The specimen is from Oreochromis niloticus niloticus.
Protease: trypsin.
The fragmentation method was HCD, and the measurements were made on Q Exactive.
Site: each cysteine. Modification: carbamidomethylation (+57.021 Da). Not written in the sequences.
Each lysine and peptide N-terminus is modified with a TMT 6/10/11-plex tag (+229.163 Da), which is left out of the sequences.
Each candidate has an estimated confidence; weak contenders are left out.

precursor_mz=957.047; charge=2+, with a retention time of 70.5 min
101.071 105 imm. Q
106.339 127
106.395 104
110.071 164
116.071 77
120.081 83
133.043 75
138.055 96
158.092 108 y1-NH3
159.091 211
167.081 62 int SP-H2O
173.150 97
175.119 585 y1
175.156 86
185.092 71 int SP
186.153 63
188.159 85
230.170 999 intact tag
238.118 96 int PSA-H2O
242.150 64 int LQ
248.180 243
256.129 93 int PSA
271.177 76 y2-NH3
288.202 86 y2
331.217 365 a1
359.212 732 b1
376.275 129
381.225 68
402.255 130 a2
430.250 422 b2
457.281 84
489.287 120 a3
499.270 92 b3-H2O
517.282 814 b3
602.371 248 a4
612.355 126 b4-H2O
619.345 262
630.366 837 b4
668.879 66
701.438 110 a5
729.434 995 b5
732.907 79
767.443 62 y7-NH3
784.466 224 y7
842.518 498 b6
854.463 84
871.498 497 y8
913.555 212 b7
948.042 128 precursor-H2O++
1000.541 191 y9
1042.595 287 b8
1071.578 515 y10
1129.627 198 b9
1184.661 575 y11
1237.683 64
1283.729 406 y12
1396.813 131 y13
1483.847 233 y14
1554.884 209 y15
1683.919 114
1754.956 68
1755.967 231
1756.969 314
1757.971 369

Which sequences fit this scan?
1) EASLVIAESPSALQLR (confident, 99%)